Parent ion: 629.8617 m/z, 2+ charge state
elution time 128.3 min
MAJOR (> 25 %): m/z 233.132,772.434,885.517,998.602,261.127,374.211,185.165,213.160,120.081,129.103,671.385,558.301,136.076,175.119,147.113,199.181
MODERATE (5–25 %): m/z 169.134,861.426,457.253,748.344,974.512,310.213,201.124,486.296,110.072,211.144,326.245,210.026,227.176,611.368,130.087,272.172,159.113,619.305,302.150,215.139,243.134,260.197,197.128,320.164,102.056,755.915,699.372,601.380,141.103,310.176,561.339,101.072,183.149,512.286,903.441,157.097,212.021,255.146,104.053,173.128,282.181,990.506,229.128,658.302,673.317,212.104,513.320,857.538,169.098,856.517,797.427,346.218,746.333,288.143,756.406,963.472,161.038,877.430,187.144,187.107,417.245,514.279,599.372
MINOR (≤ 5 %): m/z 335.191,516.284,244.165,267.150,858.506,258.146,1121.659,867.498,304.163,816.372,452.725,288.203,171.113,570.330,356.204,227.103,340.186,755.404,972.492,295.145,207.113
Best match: M[Oxidation]ILLTLTGQPR
Confidence in the match: very high
Modifications: oxidation on M1
Elemental formula: C55H99N15O16S
Precursor mass error: -2.1 ppm
Matched intensity: 46%
Bond coverage: 8 of 10
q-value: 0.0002
Protein's organism: Homo sapiens
Assignments: immonium Q (101.072), immonium M (104.053), y1 (175.119), internal LT-CO (187.144), b2-CH4SO (197.128), internal IL-CO (199.181), internal LT (215.139), internal IL (227.176), a2 (233.132), y2-NH3 (255.146), b2 (261.127), y2 (272.172), b3-CH4SO (310.213), a3 (346.218), b3-H2O (356.204), b3 (374.211), y4 (457.253), y5 (558.301), b5-H2O (570.330), y6 (671.385), y7-NH3 (755.404), y7 (772.434), y8 (885.517), y9 (998.602)

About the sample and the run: Derived from Homo sapiens. Conditions of this sample: run type: pooled QC; method: Q Exactive HF-X, label-free data-dependent acquisition, unfractionated. The protease here was trypsin. Note that fragmentation was by HCD.